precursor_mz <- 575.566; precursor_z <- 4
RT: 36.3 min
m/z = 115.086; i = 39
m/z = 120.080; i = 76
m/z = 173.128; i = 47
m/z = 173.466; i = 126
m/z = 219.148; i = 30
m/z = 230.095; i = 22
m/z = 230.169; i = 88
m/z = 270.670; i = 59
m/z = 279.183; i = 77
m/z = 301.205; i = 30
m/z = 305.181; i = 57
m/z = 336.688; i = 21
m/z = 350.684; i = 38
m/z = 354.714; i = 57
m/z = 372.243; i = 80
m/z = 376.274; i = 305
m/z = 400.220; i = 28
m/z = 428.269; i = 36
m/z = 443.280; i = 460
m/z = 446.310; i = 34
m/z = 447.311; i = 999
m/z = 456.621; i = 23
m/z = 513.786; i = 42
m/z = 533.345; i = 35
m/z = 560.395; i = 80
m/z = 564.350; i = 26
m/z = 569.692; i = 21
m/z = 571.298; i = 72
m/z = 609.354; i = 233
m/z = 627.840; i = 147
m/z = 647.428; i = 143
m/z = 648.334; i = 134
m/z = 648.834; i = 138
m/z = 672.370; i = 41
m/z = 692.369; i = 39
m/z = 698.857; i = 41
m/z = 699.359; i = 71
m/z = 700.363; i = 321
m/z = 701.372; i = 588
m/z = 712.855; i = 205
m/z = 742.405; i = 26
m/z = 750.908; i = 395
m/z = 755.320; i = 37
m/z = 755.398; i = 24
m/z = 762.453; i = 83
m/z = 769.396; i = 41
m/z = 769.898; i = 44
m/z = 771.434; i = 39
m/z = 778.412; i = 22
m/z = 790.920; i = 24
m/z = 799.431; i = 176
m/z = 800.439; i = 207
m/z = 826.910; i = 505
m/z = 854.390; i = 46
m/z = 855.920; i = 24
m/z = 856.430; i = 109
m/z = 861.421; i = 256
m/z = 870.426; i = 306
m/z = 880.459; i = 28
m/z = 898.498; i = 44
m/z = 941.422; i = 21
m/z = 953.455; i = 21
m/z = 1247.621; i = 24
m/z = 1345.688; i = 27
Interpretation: (tmt)-AAAPC(cam)VVFLDELDSIAK(tmt) + a sodium ion in place of a proton (+21.982 Da) (site open)
Confidence in the match: 0.90
Source protein: Putative cell division control protein (CTHT_0027280, G0S6Y2); Protein positions: 585-601
Marked peaks: y2 = 447.311, y10^2+ = 701.372, b3 = 443.280, y11^2+ = 750.908, b5 = 700.363, y1 = 376.274, y12^2+ = 800.439, b6 = 799.431, y9^2+ = 627.840, y4 = 647.428, cleaved tag = 230.169, y5 = 762.453, y3 = 560.395, b2 = 372.243, immonium F = 120.080, y8^2+ = 571.298, b7 = 898.498, a5 = 672.370, y10-H2O^2+ = 692.369, a6 = 771.434, b1 = 301.205, y13^2+ = 880.459

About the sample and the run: The origin of the sample is Thermochaetoides thermophila. The protein sample was treated with trypsin for digestion. Peptides were fragmented with HCD and the spectra were recorded on Q Exactive Plus.